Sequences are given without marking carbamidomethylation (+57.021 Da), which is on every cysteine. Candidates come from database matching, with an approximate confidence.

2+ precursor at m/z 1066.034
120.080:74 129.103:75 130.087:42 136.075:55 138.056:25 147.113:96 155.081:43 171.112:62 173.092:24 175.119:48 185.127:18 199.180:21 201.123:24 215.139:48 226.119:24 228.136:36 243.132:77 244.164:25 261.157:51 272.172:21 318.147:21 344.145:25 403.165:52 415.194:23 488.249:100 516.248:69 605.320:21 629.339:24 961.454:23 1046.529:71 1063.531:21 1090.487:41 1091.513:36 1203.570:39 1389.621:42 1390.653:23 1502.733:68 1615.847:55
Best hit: TPM(ox)GIILDALEQQEDSINK
Confidence: probable
Mods: oxidation on M3; Chemical formula: C90H151N23O34S; Calculated mass: 2130.0515 Da; Intensity explained: 44%; Bonds covered: 8 of 18; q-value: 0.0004; Protein: PRA1 family protein 3 (Arl6ip5, Q9ES40); Species: Rattus norvegicus; Order taken from the database: T1-G4, L7-A9, Q12-I17
What each peak is: y1-H2O (129.103) | y1-NH3 (130.087) | y1 (147.113) | a2 (171.112) | y2 (261.157) | a3 (318.147) | b4 (403.165) | b5 (516.248) | b6 (629.339) | y8 (961.454) | y9 (1090.487) | y10 (1203.570) | y13 (1502.733) | y14 (1615.847)

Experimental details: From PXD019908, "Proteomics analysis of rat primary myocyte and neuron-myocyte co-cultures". Sample species: Rattus norvegicus. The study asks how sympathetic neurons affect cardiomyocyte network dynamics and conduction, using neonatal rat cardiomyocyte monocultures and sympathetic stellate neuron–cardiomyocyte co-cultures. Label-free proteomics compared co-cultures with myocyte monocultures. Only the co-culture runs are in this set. Experimental condition: material: neonatal cardiomyocyte and sympathetic neuron co-culture cells; treatment: co-culture with sympathetic stellate neurons. Peptides were generated by digestion with trypsin. Mass spectrometer used: Q Exactive.